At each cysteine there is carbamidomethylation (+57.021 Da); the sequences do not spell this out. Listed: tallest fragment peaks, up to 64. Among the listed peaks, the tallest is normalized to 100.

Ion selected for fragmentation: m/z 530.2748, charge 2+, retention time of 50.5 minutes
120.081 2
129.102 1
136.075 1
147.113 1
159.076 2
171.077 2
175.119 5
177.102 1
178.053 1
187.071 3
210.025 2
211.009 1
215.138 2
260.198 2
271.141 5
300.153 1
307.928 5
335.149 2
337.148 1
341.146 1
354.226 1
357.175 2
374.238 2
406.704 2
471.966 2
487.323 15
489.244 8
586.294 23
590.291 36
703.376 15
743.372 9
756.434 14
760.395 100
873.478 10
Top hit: DALGLTGQER
Certainty: firm, 99%
Modifications: none | Formula: C43H74N14O17 | Precursor mass error: -0.6 ppm | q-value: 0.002 | Protein: Cytoplasmic aconitate hydratase (ACO1, P21399) | Protein positions: 825-834
Fragment assignments:
y7	760.40
y5	590.29
y6	703.38
y8	873.48
y7-NH3	743.37
y4	489.24
y1	175.12
b2	187.07
b4	357.18
internal LT	215.14
a2	159.08
b3	300.15

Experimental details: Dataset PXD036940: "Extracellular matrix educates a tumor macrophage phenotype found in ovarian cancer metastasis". Taxon: Homo sapiens. Sample conditions: clinical group: ovarian cancer metastasis; extract: ECM enrichment, urea solubilization, trypsin digest. Digestion enzyme: trypsin. Instrument | Q Exactive.